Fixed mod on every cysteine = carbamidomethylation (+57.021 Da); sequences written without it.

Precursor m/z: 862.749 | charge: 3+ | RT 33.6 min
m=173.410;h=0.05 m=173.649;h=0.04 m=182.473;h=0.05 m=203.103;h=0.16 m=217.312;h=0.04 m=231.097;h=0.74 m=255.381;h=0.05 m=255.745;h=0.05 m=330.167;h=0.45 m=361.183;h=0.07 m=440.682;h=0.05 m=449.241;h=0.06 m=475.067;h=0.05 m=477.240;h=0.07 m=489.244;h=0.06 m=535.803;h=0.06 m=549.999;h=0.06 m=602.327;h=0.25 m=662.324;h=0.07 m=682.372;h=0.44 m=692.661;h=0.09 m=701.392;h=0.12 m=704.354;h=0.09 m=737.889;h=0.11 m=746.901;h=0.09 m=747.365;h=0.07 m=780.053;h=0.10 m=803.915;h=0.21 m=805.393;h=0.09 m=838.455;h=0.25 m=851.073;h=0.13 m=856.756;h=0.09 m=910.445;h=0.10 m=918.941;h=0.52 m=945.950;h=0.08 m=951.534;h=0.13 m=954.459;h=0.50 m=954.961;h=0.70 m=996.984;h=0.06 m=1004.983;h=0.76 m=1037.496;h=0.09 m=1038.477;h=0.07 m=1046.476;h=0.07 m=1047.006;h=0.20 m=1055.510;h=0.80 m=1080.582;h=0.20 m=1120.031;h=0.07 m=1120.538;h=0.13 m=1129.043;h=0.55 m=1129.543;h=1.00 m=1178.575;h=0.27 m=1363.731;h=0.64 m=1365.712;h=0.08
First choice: TEVFTTADDNQ(+0.98)PSVEIHVLQGER - 0.60 or TEVFTTADDN(+0.98)QPSVEIHVLQGER - 0.35
Source protein: Chaperone protein DnaK (dnaK, A0A0D8FY77) | Position in protein: 395-417 | Protein's organism: Ferrimicrobium acidiphilum
Peak identities under the best match:
361.183  y(3)
489.244  y(4)
602.327  y(5)
701.392  y(6)
838.455  y(7)
951.534  y(8)
1080.582  y(9)
1363.731  y(12)
682.372  y(12)++
746.901  y(13)++
803.915  y(14)++
918.941  y(16)++
954.459  y(17)++
1004.983  y(18)++
1055.510  y(19)++
1129.043  y(20)++
1178.575  y(21)++
231.097  b(2)
330.167  b(3)
477.240  b(4)
737.889  y(13)-H2O++
945.950  y(17)-NH3++
1047.006  y(19)-NH3++
1120.031  y(20)-H2O++
1120.538  y(20)-NH3++
203.103  a(2)
449.241  a(4)
856.756  parent-H2O+++
954.961  y(17)++ isotope
1129.543  y(20)++ isotope

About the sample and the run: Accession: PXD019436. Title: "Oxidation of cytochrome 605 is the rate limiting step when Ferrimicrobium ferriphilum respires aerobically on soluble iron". The biological material was derived from Ferrimicrobium acidiphilum DSM 19497. The sample: strain: DSM 19497; material: cells. Proteins were subjected to digestion with trypsin. Instrument used: Orbitrap Fusion. Fragmentation used: HCD.